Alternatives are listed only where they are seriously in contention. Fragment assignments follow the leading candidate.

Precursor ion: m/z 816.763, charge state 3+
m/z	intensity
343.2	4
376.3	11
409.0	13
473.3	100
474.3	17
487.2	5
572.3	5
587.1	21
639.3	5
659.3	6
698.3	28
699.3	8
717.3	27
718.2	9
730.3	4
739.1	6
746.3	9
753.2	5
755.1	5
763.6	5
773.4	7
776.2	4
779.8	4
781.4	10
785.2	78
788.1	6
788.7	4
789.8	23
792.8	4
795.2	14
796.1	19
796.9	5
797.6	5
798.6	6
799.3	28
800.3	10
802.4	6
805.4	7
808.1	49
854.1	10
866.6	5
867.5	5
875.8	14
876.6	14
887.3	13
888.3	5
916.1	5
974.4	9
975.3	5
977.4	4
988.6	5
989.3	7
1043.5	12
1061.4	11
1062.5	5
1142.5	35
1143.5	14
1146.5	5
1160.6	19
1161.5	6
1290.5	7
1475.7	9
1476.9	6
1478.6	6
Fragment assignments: y1 +K(tmt) = 376.3 | y4 +PQP = 698.3 | y6 +W(kyn)T = 989.3 | y12++ = 773.4 | b5++ = 409.0 | b9++ = 587.1 | b12++ +SLS = 730.3 | b14++ +W(kyn)T = 875.8 | y5-H2O = 781.4 | y13-H2O++ = 808.1 | y2 or b2 = 473.3 | y5 or b5-NH3 = 799.3 | y4 iso1 = 699.3
Possible peptides:
* (tmt)-RSEVDSPGDSLSW(kyn)TPQPK(tmt) [90%]
Formula: C100[13C]8H172N26[15N]2O36 | Cleavages seen: 6 of 17 | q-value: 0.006

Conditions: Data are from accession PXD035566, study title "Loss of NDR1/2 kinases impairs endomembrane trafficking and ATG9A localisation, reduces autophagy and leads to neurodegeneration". Sample origin: Mus musculus. Conditions of this sample: strain: C57BL/6J background; material: hippocampus; time: postnatal day 20; extract: total proteome (phospho-enrichment flow-through), high-pH reversed-phase fraction; tmt mix: 5 control and 5 Ndr1/2 double knockout hippocampi; fraction: high-pH fraction 4. Protein cleavage by trypsin. Fragment spectra were generated by CID and measured on Orbitrap Eclipse. Fragments were measured at unit resolution, so match them within 0.5 m/z.